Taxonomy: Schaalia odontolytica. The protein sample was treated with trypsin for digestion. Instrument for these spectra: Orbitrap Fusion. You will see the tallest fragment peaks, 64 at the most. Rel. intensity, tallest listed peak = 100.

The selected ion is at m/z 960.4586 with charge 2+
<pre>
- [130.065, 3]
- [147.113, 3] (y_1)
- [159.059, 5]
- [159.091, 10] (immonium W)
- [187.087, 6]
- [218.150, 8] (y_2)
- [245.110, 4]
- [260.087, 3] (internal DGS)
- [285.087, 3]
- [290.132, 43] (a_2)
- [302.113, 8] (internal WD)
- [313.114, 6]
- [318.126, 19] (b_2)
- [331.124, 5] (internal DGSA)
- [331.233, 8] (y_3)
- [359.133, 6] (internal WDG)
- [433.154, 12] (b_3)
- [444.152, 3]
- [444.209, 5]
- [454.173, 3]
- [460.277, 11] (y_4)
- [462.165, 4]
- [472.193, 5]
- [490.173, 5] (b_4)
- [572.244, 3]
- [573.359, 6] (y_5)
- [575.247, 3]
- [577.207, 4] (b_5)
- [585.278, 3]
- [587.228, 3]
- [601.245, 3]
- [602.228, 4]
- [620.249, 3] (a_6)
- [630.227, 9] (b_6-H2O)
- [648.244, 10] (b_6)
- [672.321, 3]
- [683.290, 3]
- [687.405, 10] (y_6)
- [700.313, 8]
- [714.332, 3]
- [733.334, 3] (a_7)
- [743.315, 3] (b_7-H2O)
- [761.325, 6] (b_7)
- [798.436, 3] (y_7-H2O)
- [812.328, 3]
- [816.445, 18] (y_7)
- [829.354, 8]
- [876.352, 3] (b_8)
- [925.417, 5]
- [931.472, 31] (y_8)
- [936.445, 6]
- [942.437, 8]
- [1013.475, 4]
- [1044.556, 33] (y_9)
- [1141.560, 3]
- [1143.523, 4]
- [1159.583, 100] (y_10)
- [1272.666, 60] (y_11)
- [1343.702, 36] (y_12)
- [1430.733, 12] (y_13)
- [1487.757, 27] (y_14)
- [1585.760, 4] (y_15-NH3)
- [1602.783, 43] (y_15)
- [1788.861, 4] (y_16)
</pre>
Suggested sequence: MWDGSAIDLDENLEIAK
P(correct): 99%
Molecular formula: C83H130N20O30S
Mass error: +2.3 ppm
Share of listed intensity explained: 83%
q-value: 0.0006
Peptide ends: one end was not made by the enzyme
Stretches of unproven order: none